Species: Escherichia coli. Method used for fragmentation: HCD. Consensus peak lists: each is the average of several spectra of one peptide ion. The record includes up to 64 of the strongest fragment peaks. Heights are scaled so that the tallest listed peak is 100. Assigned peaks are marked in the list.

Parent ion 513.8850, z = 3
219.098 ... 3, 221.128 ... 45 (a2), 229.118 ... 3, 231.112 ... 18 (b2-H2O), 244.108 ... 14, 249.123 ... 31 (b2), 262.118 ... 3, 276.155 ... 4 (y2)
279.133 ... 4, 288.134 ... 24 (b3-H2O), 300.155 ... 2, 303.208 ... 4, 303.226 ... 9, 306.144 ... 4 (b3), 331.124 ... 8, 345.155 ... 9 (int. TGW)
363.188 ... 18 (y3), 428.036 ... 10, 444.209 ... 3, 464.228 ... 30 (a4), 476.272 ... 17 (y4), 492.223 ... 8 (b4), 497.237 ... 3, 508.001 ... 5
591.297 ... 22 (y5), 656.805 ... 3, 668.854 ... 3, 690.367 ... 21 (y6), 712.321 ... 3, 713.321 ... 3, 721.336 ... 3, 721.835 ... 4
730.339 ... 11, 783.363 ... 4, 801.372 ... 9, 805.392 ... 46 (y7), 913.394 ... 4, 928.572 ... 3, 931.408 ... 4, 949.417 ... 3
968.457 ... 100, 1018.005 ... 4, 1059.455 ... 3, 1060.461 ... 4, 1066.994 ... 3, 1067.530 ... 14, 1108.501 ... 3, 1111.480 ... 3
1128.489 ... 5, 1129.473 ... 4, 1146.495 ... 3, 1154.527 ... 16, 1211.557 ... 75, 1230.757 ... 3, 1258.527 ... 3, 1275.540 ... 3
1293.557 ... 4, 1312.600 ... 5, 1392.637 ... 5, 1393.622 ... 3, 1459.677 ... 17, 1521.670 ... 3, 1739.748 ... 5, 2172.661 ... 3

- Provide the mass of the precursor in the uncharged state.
  The value is 1538.633 Da, the product of (m/z − 1.00728) and 3.

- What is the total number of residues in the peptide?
  The peptide has 12 residues.

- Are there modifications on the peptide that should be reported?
  Yes. On the peptide: phosphorylation on Y5.

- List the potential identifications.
  FTGWY(ph)DVDLSEK (secure)

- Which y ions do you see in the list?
  y2, y3, y4, y5, y6 and y7.

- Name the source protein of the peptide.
  2,3-bisphosphoglycerate-dependent phosphoglycerate mutase (gpmA, P62707), residues 22 to 33.